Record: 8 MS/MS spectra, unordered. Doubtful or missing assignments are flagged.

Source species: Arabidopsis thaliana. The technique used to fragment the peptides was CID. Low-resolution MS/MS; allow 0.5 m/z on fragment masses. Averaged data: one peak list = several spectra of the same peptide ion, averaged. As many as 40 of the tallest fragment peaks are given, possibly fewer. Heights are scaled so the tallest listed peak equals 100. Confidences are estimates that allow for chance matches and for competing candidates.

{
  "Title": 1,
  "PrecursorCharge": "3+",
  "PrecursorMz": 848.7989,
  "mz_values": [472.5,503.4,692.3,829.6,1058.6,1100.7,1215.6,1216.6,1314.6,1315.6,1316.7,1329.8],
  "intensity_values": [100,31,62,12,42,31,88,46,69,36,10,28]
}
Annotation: y6 692.3, y11 1215.6, y12 1314.6, b2 503.4, b10 1329.8, b6++ or y8++ 472.5, y11 isotope 1216.6, y12 isotope 1315.6
Possible identities: {"[iTRAQ8plex]-VVIDVLSSIVSALHDDSSEVR": 0.90}
Source protein: Protein ILITYHIA (ILA, F4I893)
Stretches of unproven order: V1-V2, I3-I9, S11-D15, D16-R21

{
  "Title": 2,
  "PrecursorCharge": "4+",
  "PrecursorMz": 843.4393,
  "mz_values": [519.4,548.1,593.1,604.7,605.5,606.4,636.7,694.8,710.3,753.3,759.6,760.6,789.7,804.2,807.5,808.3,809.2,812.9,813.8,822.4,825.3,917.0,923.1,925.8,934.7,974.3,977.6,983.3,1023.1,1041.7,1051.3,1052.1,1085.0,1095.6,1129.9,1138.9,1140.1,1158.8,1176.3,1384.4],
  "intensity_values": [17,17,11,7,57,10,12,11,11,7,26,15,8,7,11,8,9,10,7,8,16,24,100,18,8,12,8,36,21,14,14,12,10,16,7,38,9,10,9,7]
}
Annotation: y3 605.5, y4++ 519.4, y5++ 593.1, y6++ 636.7, y7++ 710.3, y9++ 825.3, y12++ 925.8, y13++ 983.3, y16++ 1138.9, y16+++ 759.6, y17+++ 812.9, b6 807.5, b8 1095.6, y16-H2O++ 1129.9, b18-H2O++ 1041.7, b19-H2O++ 1085.0, b20-H2O++ 1158.8, y3 isotope 606.4
Possible identities: {"[iTRAQ8plex]-GTGTAN[Deamidated]QC[Carbamidomethyl]PTIDGGSETFSFK[iTRAQ8plex]PGK[iTRAQ8plex]": 0.80, "[iTRAQ8plex]-GTGTANQ[Deamidated]C[Carbamidomethyl]PTIDGGSETFSFK[iTRAQ8plex]PGK[iTRAQ8plex]": 0.15}
Source protein: Oxygen-evolving enhancer protein 1-1, chloroplastic (PSBO1, P23321)

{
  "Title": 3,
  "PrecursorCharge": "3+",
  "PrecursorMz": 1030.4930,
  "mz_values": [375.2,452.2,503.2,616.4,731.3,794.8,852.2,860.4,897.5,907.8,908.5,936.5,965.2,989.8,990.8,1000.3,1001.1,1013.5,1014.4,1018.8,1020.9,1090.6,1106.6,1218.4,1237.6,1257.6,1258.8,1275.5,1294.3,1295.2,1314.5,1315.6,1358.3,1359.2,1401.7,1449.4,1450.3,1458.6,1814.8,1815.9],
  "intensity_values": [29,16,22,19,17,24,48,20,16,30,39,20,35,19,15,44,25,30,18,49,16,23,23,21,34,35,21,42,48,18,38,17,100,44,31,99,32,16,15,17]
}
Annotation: y3 375.2, y4 503.2, y5 616.4, y7 860.4, y9 1090.6, y11 1218.4, y12 1275.5, b1 452.2, b6 897.5, b10 1314.5, b13++ 794.8, b15 1814.8, b15++ 907.8, b16++ 936.5, b17++ 965.2, b18++ 1000.3, b22++ 1237.6, b23++ 1294.3, b24++ 1358.3, b25++ 1401.7, b26++ 1458.6, b20-H2O++ 1106.6, b26-H2O++ 1449.4, b10 isotope 1315.6, b15 isotope 1815.9
Possible identities: {"[iTRAQ8plex]-FGAMGEC[Carbamidomethyl]SAVC[Carbamidomethyl]GGLLGGATEDELQSLR": 0.90}
Source protein: Heterodimeric geranylgeranyl pyrophosphate synthase small subunit, chloroplastic (GGR, Q39108)
Stretches of unproven order: G2-E6, C7-V10, C11-G13, T19-E20, D21-E22

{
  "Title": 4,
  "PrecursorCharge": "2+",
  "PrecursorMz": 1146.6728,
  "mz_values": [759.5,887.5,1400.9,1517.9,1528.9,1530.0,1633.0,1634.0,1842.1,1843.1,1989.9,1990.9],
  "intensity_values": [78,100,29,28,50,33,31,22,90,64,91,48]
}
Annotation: y13 1633.0, b4 759.5, b5 887.5, b12 1528.9, b15 1842.1, b12 isotope 1530.0, y13 isotope 1634.0, b15 isotope 1843.1
Possible identities: {"[iTRAQ8plex]-LNQVQAGLSALEEALK[iTRAQ8plex]": 0.90}
Source protein: Protein MET1, chloroplastic (MET1, Q94BS2)
Stretches of unproven order: L1-Q3, A6-E12, E13-L15

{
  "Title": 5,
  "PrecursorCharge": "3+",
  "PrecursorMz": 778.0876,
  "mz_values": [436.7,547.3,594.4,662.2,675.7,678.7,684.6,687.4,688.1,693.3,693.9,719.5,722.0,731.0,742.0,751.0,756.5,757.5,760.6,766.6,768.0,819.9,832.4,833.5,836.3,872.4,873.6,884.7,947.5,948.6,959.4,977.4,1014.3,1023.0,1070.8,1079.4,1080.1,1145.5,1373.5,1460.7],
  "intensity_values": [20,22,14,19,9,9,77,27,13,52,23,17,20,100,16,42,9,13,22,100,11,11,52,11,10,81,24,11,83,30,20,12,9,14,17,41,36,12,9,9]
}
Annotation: y4 547.3, y5 662.2, y7 872.4, y7++ 436.7, y8 959.4, y10++ 594.4, y12++ 693.3, y13++ 751.0, b4 719.5, b5 832.4, b6 947.5, b8 1145.5, b10++ 687.4, b11 1460.7, b11++ 731.0, b13++ 836.3, b16++ 1023.0, b17++ 1079.4, y13-H2O++ 742.0, b11-H2O++ 722.0, b14-H2O++ 884.7, b5 isotope 833.5, y7 isotope 873.6, b6 isotope 948.6
Possible identities: {"[iTRAQ8plex]-ITTVIDPTNNSPLDC[Carbamidomethyl]VIR": 0.90}
Stretches of unproven order: I1-V4, P7-T8, P12-L13, C15-V16

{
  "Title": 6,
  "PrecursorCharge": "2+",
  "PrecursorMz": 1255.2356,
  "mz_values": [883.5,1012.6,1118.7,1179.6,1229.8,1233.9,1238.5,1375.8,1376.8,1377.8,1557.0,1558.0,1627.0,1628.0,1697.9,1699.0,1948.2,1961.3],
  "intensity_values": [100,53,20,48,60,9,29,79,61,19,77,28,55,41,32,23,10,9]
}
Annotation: y8 1229.8, y13 1627.0, y14 1697.9, b5 883.5, b9 1179.6, b11-H2O 1375.8, b11-H2O isotope 1376.8, y13 isotope 1628.0, y14 isotope 1699.0
Possible identities: {"[iTRAQ8plex]-VFNFAAGPATLPENVLLK[iTRAQ8plex]": 0.60}

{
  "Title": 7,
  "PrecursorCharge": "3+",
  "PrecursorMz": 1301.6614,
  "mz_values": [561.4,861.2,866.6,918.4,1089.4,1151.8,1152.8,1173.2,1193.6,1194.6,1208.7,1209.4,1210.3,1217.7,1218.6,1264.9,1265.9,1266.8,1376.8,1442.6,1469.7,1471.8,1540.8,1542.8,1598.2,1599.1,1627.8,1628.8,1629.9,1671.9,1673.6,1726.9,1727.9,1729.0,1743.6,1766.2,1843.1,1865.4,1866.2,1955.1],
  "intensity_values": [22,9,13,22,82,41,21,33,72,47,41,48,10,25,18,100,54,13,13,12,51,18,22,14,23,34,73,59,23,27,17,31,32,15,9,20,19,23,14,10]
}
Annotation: y4 561.4, y10 1193.6, y12 1469.7, y13 1540.8, y14 1627.8, y15 1726.9, y17 1955.1, y24++ 1376.8, b2 866.6, b4 1151.8, b5 1264.9, b13++ 1089.4, b16++ 1217.7, b23++ 1598.2, b24++ 1671.9, b27++ 1865.4, b15-H2O++ 1173.2, b16-H2O++ 1208.7, b4 isotope 1152.8, y10 isotope 1194.6, b5 isotope 1265.9, y14 isotope 1628.8, y15 isotope 1727.9
Possible identities: {"[iTRAQ8plex]-K[iTRAQ8plex]EWVLPEIDDDDIVSAFEGNSNLFWAER": 0.90}
Stretches of unproven order: K1-E2, W3-V4, P6-D11, D12-I13, F17-E18, G19-L23, W25-E27

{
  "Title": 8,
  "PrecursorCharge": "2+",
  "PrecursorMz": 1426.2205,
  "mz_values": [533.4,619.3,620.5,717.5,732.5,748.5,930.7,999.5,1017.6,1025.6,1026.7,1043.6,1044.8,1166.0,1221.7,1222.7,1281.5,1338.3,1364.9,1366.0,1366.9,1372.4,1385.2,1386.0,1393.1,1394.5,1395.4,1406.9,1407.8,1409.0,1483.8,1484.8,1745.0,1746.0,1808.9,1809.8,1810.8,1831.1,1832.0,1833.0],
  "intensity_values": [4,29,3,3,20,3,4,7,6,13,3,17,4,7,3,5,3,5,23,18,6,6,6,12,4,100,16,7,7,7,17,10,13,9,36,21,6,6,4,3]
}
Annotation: y10 1281.5, y15 1808.9, b3 619.3, b4 732.5, b6 930.7, b7 1043.6, b7-H2O 1025.6, b3 isotope 620.5, b7 isotope 1044.8, y15 isotope 1809.8
Possible identities: {"[iTRAQ8plex]-QADLPTIPSTLEEELETNPFM[Oxidation]R": 0.60}